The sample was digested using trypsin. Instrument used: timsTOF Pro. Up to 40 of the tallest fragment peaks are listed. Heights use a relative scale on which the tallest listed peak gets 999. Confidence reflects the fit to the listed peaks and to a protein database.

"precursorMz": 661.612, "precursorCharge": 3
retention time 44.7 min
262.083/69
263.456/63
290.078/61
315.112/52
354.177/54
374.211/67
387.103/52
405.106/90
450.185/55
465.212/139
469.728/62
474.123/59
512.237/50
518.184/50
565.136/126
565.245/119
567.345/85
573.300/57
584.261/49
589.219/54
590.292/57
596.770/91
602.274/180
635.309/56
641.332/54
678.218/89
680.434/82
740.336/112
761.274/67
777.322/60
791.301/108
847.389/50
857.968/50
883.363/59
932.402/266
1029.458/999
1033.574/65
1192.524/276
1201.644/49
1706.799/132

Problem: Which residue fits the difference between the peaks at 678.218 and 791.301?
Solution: It works out to 113.083, which fits leucine or isoleucine (L/I) (residue mass 113.084).

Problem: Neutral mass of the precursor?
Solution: 1981.814 Da, calculated as (m/z − 1.00728) × 3.

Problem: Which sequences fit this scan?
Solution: C[+57.0215]DEC[+57.0215]ILYPGC[+57.0215]LHGTC[+57.0215]K
Confidence in the match: confident

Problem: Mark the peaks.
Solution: 262.083 (int. TC[+57.0215]); 290.078 (int. EC[+57.0215]); 315.112 (int. PGC[+57.0215]); 387.103 (b3-18); 405.106 (b3); 465.212 (y4); 565.136 (b4); 584.261 (y5-18); 596.770 (y10^2+); 602.274 (y5); 678.218 (b5); 791.301 (b6); 932.402 (y8); 1029.458 (y9); 1192.524 (y10)

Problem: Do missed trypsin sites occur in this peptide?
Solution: Missed sites: 0.

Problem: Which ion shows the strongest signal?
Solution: mz=1029.458; ion=y9; description=the last 9 residues (PGCLHGTCK), charge 1+

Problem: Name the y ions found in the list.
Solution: y4, y5, y8, y9 and y10.